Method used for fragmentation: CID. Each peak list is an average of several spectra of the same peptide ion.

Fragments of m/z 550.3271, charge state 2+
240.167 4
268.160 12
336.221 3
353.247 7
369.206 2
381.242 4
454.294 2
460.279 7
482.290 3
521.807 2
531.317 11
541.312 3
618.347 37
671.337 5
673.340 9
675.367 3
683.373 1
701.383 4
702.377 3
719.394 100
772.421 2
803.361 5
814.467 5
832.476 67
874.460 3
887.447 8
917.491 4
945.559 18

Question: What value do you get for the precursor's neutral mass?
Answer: By the relation M = (m/z − 1.00728) × 2, M is 1098.640 Da.

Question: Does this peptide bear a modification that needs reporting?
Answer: Negative.

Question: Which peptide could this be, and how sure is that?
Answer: GPIITSASVVR
Probability correct: 99%
Alternatives: none

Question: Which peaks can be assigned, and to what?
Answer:
y4+: 460.279
y5+ +A: 531.317
y6+ +S: 618.347
y7+ +T: 719.394
y8+ +I: 832.476
y9+ +I: 945.559
y10++ +P: 521.807
b3+ +GPI: 268.160
b4+ +I: 381.242
b5+ +T: 482.290
y7-H2O+: 701.383
y8-H2O+: 814.467
a3+: 240.167
a4+: 353.247
a5+: 454.294
p-H2O++: 541.312
y7-H2O+ 13C: 702.377